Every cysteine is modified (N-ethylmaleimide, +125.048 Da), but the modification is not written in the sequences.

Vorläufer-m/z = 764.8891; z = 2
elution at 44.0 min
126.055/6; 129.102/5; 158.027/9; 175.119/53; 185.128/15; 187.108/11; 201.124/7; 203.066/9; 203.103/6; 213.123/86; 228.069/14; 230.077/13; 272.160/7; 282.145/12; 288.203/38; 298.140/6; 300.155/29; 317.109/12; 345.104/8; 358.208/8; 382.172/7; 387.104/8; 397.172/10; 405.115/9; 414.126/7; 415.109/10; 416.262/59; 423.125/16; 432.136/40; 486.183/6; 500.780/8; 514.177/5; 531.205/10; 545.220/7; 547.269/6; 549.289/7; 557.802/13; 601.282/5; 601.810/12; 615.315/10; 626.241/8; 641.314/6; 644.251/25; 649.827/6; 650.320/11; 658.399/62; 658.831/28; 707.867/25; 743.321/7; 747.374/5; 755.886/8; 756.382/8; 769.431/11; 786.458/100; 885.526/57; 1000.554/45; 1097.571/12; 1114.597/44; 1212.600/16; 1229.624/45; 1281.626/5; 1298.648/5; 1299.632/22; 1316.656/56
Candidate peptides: {"(+42.01)-GISDNDVQK(+114.04)QLR": "99%"}
Mods: acetylation on the N-terminus and a diglycine remnant of ubiquitin on K9 | Precursor mass error: -0.3 ppm | Intensity explained: 82% | Backbone bonds with an ion: 10 of 11 | Protein: V-type proton ATPase subunit E (vha-8, Q95X44) | Residues: 2-13 | Taxon: Caenorhabditis elegans | Observed mass: 1527.764 Da | Stretches of unproven order: G1-I2
Peak annotations:
- 175.119: y1
- 288.203: y2
- 416.262: y3
- 658.399: y4
- 786.458: y5
- 885.526: y6
- 1000.554: y7
- 500.780: y7++
- 1114.597: y8
- 557.802: y8++
- 1229.624: y9
- 615.315: y9++
- 1316.656: y10
- 658.831: y10++
- 213.123: b2
- 300.155: b3
- 644.251: b6
- 743.321: b7
- 769.431: y5-NH3
- 1097.571: y8-NH3
- 549.289: y8-NH3++
- 1212.600: y9-NH3
- 1298.648: y10-H2O
- 1299.632: y10-NH3
- 649.827: y10-H2O++
- 650.320: y10-NH3++
- 282.145: b3-H2O
- 397.172: b4-H2O
- 626.241: b6-H2O
- 185.128: a2
- 272.160: a3
- 755.886: prec-H2O++
- 756.382: prec-NH3++
- 201.124: int(IS)
- 203.066: int(SD)
- 230.077: int(DN)
- 317.109: int(SDN)
- 345.104: int(DND)
- 432.136: int(SDND)

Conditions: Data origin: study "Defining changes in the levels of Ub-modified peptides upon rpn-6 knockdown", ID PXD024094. This sample is of Caenorhabditis elegans origin. Sample conditions: material: whole worms; genotype: wild type; time: day 5 of adulthood; extract: diGly (K-ε-GG) peptide enrichment; treatment: vector RNAi (control). The proteins were cleaved with trypsin. The mass spectrometer used was Q Exactive HF, with HCD as the fragmentation method.